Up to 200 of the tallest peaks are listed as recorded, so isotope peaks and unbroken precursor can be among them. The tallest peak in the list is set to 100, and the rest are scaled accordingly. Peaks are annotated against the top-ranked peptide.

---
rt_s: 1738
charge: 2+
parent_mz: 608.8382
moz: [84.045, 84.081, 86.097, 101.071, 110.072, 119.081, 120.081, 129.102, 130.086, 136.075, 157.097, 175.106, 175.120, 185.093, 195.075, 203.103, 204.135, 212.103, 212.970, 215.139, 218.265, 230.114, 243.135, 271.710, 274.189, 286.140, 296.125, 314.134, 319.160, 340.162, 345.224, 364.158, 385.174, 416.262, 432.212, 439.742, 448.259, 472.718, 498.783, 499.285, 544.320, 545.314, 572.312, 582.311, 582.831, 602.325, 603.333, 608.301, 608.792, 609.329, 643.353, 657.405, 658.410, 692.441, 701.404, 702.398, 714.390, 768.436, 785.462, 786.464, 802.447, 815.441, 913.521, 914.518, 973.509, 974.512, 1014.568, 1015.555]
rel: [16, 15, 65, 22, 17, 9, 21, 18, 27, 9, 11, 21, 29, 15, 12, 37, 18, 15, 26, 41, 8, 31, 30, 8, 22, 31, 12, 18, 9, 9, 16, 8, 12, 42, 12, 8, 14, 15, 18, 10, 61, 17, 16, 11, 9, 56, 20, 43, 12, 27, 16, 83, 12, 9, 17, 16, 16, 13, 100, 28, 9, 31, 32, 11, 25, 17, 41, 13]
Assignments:
ion	m/z
y1	175.120
y2	274.189
y3	345.224
y4	416.262
y5	544.320
y6	657.405
y7	785.462
y8	913.521
y9	1014.568
b2	203.103
b4	432.212
y7-NH3	768.436
y9-H2O 2+	498.783
b2-H2O	185.093
b3-H2O	286.140
a2	175.106
TQ-H2O internal	212.103
TQ internal	230.114
Q-NH3 immonium	84.045
L/I immonium	86.097
Q immonium	101.071
y9-H2O 2+ isotope	499.285
y6 isotope	658.410
y7 isotope	786.464
y8 isotope	914.518
Top candidate: TTTQQLQAAVR
ID confidence: secure
Competing matches: -
PTMs: none
Elemental formula: C50H89N17O18
Calculated mass: 1215.6571 Da
Precursor error: +3.9 ppm
Bond coverage: 9 of 10
Protein match: Epiplakin 1 (EPPK1, A0A3Q1LMV9)
Species: Bos taurus
Observed mass: 1215.662 Da

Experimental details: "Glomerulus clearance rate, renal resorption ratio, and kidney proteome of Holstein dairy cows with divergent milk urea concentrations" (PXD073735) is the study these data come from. Sample species: Bos taurus. Sample conditions: strain: German Holstein; material: kidney cortex and medulla; medium: total mixed ration, 15% crude protein. Enzyme used for proteolysis: trypsin. Mass spectrometer: Q Exactive HF.